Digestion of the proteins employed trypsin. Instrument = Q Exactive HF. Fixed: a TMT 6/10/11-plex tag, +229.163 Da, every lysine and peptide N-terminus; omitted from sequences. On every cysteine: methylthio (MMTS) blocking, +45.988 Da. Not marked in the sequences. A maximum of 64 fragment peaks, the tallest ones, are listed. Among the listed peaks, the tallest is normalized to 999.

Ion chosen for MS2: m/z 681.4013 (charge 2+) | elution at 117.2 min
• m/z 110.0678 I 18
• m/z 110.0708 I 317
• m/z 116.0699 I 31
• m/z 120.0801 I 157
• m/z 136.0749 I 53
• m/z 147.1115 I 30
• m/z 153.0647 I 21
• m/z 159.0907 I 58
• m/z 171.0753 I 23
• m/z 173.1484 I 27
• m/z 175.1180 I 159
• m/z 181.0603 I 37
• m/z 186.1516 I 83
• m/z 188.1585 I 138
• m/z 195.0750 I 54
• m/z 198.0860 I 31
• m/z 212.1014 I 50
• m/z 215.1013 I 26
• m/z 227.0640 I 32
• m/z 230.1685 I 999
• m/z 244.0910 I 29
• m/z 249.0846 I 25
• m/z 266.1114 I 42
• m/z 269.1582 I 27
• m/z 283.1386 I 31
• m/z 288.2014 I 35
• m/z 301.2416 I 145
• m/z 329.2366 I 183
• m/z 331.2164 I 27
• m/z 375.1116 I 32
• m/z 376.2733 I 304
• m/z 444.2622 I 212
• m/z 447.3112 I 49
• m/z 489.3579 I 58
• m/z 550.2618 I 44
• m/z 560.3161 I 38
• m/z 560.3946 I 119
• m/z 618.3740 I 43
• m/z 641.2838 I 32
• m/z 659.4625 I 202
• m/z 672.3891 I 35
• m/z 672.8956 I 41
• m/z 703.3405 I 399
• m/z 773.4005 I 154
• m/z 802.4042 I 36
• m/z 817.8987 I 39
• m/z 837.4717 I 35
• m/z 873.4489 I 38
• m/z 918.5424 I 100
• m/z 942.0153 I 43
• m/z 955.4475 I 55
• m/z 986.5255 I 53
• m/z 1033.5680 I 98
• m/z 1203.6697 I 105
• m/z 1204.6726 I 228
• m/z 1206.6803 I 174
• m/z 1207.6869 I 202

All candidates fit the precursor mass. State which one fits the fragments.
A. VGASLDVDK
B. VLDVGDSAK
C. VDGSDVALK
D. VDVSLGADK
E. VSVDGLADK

C = VDGSDVALK.

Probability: 0.99
Annotated peaks:
ion	m/z
y1	376.27
y2	489.36
y3	560.39
y4	659.46
y7	918.54
y8	1033.57
b1	329.24
b2	444.26
b5	703.34
b6	802.40
b7	873.45
b8	986.53
a1	301.24
precursor-H2O^2+	672.39
precursor-NH3^2+	672.90
int(DGSD)	375.11
cleaved tag	230.17